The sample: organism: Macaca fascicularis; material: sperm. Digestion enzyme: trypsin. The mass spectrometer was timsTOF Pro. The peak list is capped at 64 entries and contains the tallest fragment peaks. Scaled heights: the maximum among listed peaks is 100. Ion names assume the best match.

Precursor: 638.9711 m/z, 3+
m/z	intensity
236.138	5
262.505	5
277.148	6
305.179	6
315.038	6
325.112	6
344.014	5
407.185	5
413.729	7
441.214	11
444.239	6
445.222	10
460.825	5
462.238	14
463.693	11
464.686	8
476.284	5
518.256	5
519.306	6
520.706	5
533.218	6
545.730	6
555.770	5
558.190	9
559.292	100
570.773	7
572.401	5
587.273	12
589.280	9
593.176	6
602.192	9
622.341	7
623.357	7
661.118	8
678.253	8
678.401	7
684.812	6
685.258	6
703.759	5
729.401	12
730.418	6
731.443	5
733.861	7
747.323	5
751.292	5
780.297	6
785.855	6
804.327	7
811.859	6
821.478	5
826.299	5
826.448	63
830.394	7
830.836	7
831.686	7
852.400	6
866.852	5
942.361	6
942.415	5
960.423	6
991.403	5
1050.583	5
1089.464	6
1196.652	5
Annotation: y3 (462.238), y4 (559.292), y6 (729.401), y7 (826.448), y7++ (413.729), b2 (277.148), b7 (960.423), b8 (1089.464), y3-NH3 (445.222), b7-H2O (942.415)
First choice: YLYFVC[Carbamidomethyl]NEPGLPWTR
P(correct): 0.90
Mods: carbamidomethylation on C6; Molecular formula: C91H127N21O23S; Error: -11.5 ppm; Explained intensity: 40%; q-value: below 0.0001; Observed mass: 1913.891 Da